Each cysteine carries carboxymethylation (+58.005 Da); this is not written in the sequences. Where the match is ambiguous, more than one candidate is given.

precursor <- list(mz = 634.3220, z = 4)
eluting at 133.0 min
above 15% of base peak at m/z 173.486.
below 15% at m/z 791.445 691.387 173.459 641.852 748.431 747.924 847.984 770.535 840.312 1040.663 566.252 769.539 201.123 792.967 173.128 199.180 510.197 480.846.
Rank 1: LSCAEDYLSLVLNRLCVLHEK
Estimated probability: 0.90
Elemental formula: C110H180N28O36S2 | Monoisotopic mass: 2533.2556 Da | Share of listed intensity explained: 19% | Bonds covered: 6 of 20 | Neutral mass: 2533.259 Da | Residues the ladder does not order: L1-S2, C3-Y7, L12-K21
Labelled peaks:
641.852,y10++
691.387,y11++
747.924,y12++
791.445,y13++
847.984,y14++
201.123,b2
840.312,b7
173.128,a2
748.431,y12++ 13C

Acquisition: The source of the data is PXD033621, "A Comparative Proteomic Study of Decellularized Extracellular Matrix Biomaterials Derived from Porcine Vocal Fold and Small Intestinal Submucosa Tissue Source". The sample was sourced from Sus scrofa. The sample: material: vocal fold; treatment: native (not decellularized). The protease used was trypsin. Spectra from Orbitrap Fusion.